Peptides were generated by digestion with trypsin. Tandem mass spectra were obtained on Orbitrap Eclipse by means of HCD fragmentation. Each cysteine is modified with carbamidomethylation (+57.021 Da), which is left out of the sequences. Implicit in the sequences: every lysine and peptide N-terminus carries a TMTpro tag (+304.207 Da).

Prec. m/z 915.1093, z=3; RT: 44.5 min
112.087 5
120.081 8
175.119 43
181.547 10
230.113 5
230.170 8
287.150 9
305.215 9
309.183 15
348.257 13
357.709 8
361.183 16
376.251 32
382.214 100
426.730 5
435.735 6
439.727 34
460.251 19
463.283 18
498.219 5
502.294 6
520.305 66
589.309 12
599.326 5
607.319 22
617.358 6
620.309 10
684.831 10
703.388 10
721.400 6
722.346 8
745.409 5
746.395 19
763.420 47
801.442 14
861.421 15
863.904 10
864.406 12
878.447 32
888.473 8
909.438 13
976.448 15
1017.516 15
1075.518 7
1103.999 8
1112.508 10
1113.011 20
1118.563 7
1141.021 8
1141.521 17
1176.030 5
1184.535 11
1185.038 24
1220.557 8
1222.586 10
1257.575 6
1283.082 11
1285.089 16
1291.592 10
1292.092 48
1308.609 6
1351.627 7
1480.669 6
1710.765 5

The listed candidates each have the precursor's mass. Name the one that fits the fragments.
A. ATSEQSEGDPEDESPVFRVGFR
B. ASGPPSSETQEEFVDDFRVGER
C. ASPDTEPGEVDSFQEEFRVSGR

Best fit: B
Per candidate, the matched b and y ions number 4 for A, 21 for B and 7 for C.

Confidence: 99%
Annotated peaks: 175.119: y1 +R; 361.183: y3 +GE; 460.251: y4 +V; 763.420: y6 +FR; 382.214: y6++; 878.447: y7 +D; 439.727: y7++; 620.309: y10++ +FVD; 684.831: y11++ +E; 863.904: y14++ +TQE; 1112.508: y19++; 1141.021: y20++ +G; 1184.535: y21++ +S; 376.251: b1 +A; 463.283: b2 +S; 520.305: b3 +G; 617.358: b4 +P; 801.442: b6 +PS; 888.473: b7 +S; 1017.516: b8 +E; 1118.563: b9 +T; 599.326: y5-NH3; 745.409: y6-H2O; 746.395: y6-NH3; 861.421: y7-NH3; 976.448: y8-NH3; 1075.518: y9-NH3; 1222.586: y10-NH3; 1351.627: y11-NH3; 1480.669: y12-NH3; 1103.999: y19-NH3++; 1176.030: y21-NH3++; 502.294: b3-H2O; 348.257: a1; 909.438: parent-NH3+++; 230.113: internal TQ; 498.219: internal PPSSE; 112.087: immonium R-NH3; 120.081: immonium F; 305.215: intact tag; 864.406: y14++ 13C; 1113.011: y19++ 13C; 1141.521: y20++ 13C; 1185.038: y21++ 13C